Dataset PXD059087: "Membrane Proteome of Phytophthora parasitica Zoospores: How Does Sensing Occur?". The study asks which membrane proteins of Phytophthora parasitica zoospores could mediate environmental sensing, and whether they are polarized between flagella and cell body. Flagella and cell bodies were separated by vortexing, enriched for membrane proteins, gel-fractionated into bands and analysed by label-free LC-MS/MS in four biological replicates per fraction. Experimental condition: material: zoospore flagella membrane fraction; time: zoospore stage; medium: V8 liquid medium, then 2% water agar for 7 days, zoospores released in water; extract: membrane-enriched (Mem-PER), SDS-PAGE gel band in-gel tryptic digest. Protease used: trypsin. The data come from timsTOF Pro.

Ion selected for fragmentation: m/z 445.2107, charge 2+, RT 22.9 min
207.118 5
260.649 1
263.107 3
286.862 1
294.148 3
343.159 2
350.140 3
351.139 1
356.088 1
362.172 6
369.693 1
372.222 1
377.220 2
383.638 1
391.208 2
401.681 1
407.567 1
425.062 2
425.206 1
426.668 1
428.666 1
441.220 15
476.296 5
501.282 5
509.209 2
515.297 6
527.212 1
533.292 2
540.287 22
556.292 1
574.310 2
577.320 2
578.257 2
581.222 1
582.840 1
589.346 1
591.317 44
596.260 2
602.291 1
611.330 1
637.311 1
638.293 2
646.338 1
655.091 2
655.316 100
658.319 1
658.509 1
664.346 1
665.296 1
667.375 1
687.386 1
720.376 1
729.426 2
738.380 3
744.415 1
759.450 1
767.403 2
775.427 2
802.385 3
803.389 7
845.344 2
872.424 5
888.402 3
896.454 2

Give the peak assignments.
207.118 a2; 294.148 y2; 350.140 b3; 362.172 internal FDV; 377.220 y3-CH4SO; 441.220 y3; 509.209 internal DVFM(ox); 540.287 y4; 578.257 b5-H2O; 591.317 y5-CH4SO; 637.311 y5-H2O; 638.293 y5-NH3; 655.316 y5; 802.385 y6

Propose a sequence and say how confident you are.
SFDVFM(ox)K
How sure: almost certain, 99%
Other contenders: n/a

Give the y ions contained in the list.
y2, y3, y4, y5 and y6.

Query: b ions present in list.
b3.

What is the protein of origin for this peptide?
Cation-transporting P-type ATPase N-terminal domain-containing protein (L917_19802, W2K3C8), residues 553 to 559; the same sequence is also encoded elsewhere (other genes: 6).